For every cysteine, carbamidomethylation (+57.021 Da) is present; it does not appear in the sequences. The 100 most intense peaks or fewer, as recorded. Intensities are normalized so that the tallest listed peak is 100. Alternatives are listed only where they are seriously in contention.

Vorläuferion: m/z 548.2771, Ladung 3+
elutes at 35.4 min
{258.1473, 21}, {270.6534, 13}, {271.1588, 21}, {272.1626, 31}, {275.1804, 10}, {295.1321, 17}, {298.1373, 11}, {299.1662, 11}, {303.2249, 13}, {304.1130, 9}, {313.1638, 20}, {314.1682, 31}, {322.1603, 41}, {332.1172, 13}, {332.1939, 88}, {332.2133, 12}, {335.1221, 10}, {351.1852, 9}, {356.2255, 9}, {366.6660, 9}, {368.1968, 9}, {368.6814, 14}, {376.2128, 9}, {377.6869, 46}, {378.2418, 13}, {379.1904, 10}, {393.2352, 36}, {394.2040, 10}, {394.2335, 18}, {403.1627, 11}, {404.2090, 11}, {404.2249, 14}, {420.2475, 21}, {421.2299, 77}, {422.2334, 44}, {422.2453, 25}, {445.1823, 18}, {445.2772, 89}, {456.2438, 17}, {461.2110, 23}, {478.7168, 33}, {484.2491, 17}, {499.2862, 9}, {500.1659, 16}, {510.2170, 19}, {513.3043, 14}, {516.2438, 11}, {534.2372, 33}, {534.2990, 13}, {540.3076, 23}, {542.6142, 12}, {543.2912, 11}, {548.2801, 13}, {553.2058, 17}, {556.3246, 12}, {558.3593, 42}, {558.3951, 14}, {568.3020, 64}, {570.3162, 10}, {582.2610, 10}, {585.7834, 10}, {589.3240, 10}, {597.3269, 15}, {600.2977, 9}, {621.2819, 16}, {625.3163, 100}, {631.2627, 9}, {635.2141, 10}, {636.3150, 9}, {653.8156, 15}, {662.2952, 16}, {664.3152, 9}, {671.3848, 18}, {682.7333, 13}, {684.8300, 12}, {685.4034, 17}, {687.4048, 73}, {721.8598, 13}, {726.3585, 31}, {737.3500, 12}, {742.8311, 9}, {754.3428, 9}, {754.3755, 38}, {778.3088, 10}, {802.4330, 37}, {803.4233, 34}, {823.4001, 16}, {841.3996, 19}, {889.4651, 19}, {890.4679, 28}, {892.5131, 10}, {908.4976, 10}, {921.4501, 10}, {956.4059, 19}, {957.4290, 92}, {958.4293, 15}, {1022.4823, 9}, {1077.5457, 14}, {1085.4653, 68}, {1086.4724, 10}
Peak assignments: 258.1473 (y2-NH3); 313.1638 (b5 2+); 322.1603 (b2); 332.1939 (y3); 368.6814 (b6-H2O 2+); 377.6869 (b6 2+); 393.2352 (a3); 404.2090 (b3-NH3); 421.2299 (b3); 422.2334 (b3 isotope); 445.2772 (y4); 478.7168 (b8 2+); 534.2372 (b9-H2O 2+); 540.3076 (a4); 548.2801 (precursor 3+); 558.3593 (y5); 568.3020 (b4); 597.3269 (a5); 625.3163 (b5); 684.8300 (b12 2+); 687.4048 (y6); 737.3500 (b6-NH3); 754.3755 (b6); 802.4330 (y7); 823.4001 (b7-H2O); 841.3996 (b7); 889.4651 (y8); 956.4059 (b8); 1085.4653 (b9); 1086.4724 (b9 isotope)
Likeliest peptide: (fo)-RHVFGESDELIGQK (very likely, 85%)
Modified residues: formylation on the N-terminus
Formula: C71H111N21O24
Calculated mass: 1641.8111 Da
Precursor error: -1.0 ppm
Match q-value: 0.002
Order taken from the database: R1-H2, Q13-K14

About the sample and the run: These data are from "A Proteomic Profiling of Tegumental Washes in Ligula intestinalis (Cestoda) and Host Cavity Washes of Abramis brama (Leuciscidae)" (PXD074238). The study characterises the host–parasite interface between Ligula intestinalis plerocercoids and their fish host, the common bream. Proteomes of tegumental washes from the parasite surface and of body cavity washes from infected and uninfected bream were compared, with each sample run in duplicate. The sample: extract: PBS wash with protease inhibitors. The proteins had been digested by trypsin. What were the spectra measured on? timsTOF Pro.